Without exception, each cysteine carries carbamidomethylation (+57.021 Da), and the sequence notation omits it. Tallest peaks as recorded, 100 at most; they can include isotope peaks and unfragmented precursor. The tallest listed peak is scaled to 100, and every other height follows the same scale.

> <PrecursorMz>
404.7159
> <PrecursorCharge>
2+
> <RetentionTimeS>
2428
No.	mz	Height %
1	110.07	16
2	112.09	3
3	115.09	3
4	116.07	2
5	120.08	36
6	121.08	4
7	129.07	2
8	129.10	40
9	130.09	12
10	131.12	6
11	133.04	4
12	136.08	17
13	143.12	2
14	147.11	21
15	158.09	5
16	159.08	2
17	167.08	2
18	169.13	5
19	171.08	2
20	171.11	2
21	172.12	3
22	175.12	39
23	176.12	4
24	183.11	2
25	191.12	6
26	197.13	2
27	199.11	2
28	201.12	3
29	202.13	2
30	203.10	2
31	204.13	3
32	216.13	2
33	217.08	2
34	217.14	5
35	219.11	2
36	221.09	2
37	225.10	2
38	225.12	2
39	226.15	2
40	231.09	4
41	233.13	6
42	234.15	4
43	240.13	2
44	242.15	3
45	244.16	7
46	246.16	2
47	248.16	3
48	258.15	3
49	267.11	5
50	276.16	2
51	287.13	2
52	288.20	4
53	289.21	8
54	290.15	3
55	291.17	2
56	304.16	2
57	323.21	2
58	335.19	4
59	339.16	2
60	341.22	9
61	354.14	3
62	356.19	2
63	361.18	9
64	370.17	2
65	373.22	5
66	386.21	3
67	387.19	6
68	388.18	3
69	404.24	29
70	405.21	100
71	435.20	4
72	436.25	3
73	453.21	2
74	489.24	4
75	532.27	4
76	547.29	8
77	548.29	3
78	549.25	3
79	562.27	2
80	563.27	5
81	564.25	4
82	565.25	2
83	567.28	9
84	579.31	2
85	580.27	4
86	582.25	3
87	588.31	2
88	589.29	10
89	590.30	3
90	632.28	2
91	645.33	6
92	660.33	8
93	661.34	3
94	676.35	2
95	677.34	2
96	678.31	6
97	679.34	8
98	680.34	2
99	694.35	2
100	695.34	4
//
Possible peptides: {"LQMTSTK": "90%"}
Modified residues: none | Calculated mass: 807.4160 Da | Backbone bonds with an ion: 5 of 6 | From protein: Ankyrin repeat domain-containing protein 54 (Ankrd54, Q91WK7) | Protein positions: 267-273 | Species: Mus musculus | Measured neutral mass: 807.417 Da
Peak annotations:
129.10  y1-H2O
147.11  y1
130.09  y1-NH3
567.28  y5
678.31  y6-NH3
695.34  y6
335.19  y3
248.16  y2
242.15  b2
339.16  y6-H2O++
225.12  b2-NH3

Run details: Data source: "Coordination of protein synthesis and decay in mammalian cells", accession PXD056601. This sample is of Mus musculus origin. Proteolysis: trypsin. Fragment spectra were generated by HCD and measured on Orbitrap Exploris 480.